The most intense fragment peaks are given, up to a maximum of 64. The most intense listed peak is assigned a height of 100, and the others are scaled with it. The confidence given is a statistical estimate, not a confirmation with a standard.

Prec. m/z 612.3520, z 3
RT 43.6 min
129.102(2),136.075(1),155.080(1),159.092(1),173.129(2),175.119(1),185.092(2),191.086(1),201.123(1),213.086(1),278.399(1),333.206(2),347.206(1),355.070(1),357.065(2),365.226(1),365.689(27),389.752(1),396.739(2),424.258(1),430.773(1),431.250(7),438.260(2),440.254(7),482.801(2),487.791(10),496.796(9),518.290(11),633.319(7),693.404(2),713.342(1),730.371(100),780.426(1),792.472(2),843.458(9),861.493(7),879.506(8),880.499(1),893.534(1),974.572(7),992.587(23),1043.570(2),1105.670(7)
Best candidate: KHVQSLVSLIPDETLR
Estimated probability: 0.99
Not ruled out: none
Modified residues: none | Chemical formula: C81H139N23O25 | Monoisotopic mass: 1834.0312 Da | Explained intensity: 92% | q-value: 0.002 | Measured neutral mass: 1834.034 Da | Residues the ladder does not order: K1-V3, Q4-L6, E13-L15
Fragment ions: 173.13 internal SL-CO; 175.12 y1; 185.09 internal PD-CO; 201.12 internal SL; 213.09 internal PD; 347.21 b6^2+; 365.23 b3; 365.69 y6^2+; 396.74 b7^2+; 431.25 b8-H2O^2+; 440.25 b8^2+; 487.79 b9-H2O^2+; 496.80 b9^2+; 518.29 y4; 633.32 y5; 693.40 b6; 713.34 y6-NH3; 730.37 y6; 792.47 b7; 843.46 y7; 861.49 b8-H2O; 879.51 b8; 974.57 b9-H2O; 992.59 b9; 1043.57 y9; 1105.67 b10

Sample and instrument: The sample: organism: Tityus metuendus; material: crude soluble venom; extract: multi-enzymatic limited digestion (trypsin, Glu-C, chymotrypsin); method: nanoLC-MS/MS, Q Exactive Plus, positive mode, DDA Top12. The data were collected using HCD fragmentation.